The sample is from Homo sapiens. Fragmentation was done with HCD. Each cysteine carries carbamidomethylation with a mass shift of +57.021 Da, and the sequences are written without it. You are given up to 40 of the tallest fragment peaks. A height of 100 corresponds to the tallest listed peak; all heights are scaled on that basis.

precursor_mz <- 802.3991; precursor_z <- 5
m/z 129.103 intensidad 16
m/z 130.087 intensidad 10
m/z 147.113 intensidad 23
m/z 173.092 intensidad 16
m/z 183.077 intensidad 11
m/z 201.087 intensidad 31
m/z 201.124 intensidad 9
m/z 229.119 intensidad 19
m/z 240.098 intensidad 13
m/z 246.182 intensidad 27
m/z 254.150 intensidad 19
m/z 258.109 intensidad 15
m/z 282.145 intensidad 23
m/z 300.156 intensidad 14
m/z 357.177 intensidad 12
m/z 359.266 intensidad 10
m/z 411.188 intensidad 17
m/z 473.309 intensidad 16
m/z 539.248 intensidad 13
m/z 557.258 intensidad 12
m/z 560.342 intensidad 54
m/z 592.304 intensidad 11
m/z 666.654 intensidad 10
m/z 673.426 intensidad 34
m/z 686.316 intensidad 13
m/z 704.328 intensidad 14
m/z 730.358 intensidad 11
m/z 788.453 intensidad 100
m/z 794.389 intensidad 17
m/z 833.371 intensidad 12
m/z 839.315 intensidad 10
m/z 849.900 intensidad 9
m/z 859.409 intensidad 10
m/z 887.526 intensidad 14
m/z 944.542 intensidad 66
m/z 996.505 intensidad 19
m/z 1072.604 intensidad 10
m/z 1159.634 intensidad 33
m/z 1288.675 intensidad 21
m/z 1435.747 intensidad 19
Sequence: AVRENIEEFAM[Oxidation]GPEEAVKEAVEQFESQGVDLSNIVK
Conf.: 0.90
Other possibilities: none found
Mods: oxidation on M11
Molecular formula: C173H275N45O62S
Calculated monoisotopic mass: 4006.9470 Da
Error: +3.0 ppm
Backbone bonds with an ion: 14 of 35
Source protein: Armadillo repeat-containing protein 6 (ARMC6, Q6NXE6)
Protein positions: 39-74
Neutral mass: 4006.959 Da
Fragment ions: y1+ (147.113); y2+ (246.182); y3+ (359.266); y4+ (473.309); y5+ (560.342); y6+ (673.426); y7+ (788.453); y8+ (887.526); y9+ (944.542); y10+ (1072.604); y11+ (1159.634); y12+ (1288.675); y13+ (1435.747); y18++ (996.505); y1-H2O+ (129.103); y1-NH3+ (130.087); EA-CO internal (173.092); EA-H2O internal (183.077); EA internal (201.087); LS internal (201.124); VE internal (229.119); EQ-H2O internal (240.098); EQ internal (258.109); EAV-H2O internal (282.145); EAV internal (300.156); ENI internal (357.177)